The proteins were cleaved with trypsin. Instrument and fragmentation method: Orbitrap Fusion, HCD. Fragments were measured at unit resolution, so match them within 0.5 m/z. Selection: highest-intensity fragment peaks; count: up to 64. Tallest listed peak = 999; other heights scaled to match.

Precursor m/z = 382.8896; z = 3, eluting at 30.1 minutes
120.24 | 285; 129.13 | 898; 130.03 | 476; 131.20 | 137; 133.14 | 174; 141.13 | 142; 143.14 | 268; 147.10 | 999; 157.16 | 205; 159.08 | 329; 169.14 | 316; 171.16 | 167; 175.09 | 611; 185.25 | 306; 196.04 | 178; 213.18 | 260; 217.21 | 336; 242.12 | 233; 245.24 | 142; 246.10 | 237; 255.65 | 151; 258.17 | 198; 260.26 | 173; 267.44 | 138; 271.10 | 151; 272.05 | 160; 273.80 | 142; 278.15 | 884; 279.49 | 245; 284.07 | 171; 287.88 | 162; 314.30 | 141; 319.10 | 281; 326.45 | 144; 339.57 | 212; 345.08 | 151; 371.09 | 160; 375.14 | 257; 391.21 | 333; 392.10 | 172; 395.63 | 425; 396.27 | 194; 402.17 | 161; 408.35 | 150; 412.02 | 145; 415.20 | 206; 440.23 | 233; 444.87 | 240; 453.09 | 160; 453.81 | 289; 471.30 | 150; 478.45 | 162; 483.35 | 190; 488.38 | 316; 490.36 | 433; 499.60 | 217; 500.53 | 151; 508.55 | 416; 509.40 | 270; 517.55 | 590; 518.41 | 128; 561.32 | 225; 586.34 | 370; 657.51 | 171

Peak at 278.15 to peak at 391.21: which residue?
gap=113.06; residue=leucine or isoleucine (L/I); residue mass=113.08

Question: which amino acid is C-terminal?
K, that is, lysine.

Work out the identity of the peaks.
y1 147.10 | y2 278.15 | y3 391.21 | y4 490.36 | y5 561.32 | y10^2+ 517.55 | b2 242.12 | b5^2+ 258.17 | b6 586.34 | y1-H2O 129.13

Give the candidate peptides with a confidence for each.
#1 LKGTDAAVIMK (almost certain)

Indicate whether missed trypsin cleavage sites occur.
No cut occurred after K2, so the count is 1.

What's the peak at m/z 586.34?
The annotation at m/z 586.34 is b6, which stands for the first 6 residues (LKGTDA), charge 1+.

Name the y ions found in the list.
y1, y2, y3, y4, y5 and y10.

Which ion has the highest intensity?
That's y1 at m/z 147.10, in other words the last residue (K), charge 1+.